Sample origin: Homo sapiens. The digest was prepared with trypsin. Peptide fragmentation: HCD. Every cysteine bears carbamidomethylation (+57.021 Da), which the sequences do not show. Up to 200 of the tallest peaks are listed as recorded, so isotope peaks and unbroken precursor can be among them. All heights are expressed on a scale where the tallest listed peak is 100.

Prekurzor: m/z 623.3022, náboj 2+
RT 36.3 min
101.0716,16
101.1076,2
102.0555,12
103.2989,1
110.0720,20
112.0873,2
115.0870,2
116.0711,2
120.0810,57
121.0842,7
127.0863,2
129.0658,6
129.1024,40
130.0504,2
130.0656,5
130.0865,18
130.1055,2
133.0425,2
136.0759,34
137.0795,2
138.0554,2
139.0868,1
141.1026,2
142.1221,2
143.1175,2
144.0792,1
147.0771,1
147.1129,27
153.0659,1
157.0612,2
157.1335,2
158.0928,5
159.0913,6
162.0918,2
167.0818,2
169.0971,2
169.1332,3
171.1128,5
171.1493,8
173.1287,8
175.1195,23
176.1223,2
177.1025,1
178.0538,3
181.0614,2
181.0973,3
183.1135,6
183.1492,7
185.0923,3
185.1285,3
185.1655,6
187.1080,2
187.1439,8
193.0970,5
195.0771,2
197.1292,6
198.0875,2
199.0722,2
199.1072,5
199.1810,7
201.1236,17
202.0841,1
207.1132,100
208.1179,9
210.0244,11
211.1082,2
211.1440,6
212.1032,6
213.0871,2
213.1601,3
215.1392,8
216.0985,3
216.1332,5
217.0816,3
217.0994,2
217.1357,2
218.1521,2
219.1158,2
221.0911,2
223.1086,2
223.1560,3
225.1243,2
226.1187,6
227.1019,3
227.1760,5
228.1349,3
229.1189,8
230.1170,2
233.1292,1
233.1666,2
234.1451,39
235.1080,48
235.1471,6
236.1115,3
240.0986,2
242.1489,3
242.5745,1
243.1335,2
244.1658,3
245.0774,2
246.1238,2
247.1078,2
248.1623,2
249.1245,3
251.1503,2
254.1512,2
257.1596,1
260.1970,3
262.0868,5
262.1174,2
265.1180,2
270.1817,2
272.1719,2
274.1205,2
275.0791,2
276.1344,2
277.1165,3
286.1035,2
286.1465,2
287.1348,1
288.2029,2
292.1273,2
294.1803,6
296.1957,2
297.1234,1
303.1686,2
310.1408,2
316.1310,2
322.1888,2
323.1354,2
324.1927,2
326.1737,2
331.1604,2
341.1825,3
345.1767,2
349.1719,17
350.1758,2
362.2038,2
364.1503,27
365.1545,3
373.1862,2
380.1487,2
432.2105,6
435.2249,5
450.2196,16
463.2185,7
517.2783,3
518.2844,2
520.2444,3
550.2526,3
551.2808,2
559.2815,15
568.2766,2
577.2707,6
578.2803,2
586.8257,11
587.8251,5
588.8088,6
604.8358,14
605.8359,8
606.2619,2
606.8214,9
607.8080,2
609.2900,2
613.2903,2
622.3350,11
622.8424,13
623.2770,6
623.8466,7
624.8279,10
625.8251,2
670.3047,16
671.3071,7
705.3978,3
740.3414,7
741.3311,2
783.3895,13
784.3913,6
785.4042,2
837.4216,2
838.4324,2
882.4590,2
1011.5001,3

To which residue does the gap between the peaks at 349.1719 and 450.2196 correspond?
The gap is 101.0477, which matches threonine (T), residue mass 101.0477.

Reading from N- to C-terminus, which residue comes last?
It is lysine (K).

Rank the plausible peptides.
1. SFEVLGYTN[Deamidated]SK 99%

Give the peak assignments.
147.11 y1 +K
234.15 y2 +S
349.17 y3 +N[Deamidated]
450.22 y4 +T
670.30 y6 +GY
783.39 y7 +L
882.46 y8 +V
1011.50 y9 +E
235.11 b2 +SF
364.15 b3 +E
463.22 b4 +V
129.10 y1-H2O
130.09 y1-NH3
216.13 y2-H2O
331.16 y3-H2O
432.21 y4-H2O
207.11 a2
435.22 a4
143.12 internal-LG-CO
171.11 internal-LG
185.17 internal-VL-CO
193.10 internal-GY-CO
199.07 internal-TN[Deamidated]-H2O
201.12 internal-EV-CO
211.11 internal-EV-H2O
213.16 internal-VL
217.08 internal-TN[Deamidated]
221.09 internal-GY
229.12 internal-EV
247.11 internal-YT-H2O
249.12 internal-FE-CO
265.12 internal-YT
270.18 internal-VLG
277.12 internal-FE
380.15 internal-YTN[Deamidated]
101.11 imm. K
102.06 imm. E
120.08 imm. F
136.08 imm. Y
121.08 imm. F 13C
137.08 imm. Y 13C
208.12 a2 13C
217.14 y2-H2O 13C
235.15 y2 13C
236.11 b2 13C
350.18 y3 13C
365.15 b3 13C
671.31 y6 13C
784.39 y7 13C

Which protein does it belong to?
Cilia- and flagella-associated protein 251 (CFAP251, Q8TBY9), residues 1051 to 1061.